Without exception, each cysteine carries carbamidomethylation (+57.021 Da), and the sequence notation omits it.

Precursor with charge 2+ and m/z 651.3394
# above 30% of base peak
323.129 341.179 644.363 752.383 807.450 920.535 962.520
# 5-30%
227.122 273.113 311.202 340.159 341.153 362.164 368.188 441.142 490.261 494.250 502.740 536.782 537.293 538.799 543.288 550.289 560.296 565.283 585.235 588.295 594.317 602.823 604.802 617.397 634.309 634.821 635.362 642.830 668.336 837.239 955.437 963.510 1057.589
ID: NPQPITTFQQK
Match probability: 70%
Neutral mass: 1300.664 Da
Assigned peaks: b(3)-NH3 (323.129), b(3) (340.159), y(6)-NH3++ (368.188), y(9)-H2O++ (536.782), internal-PQPIT (537.293), b(5) (550.289), y(10)++ (594.317), b(6)-NH3 (634.309), precursor-NH3++ (642.830), b(7) (752.383), y(8) (962.520)

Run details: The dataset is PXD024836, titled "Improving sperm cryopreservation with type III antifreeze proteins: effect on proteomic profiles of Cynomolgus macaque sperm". Recorded for this sample: organism: Macaca fascicularis; material: sperm. Proteins were cut into peptides with trypsin. MS instrument: timsTOF Pro.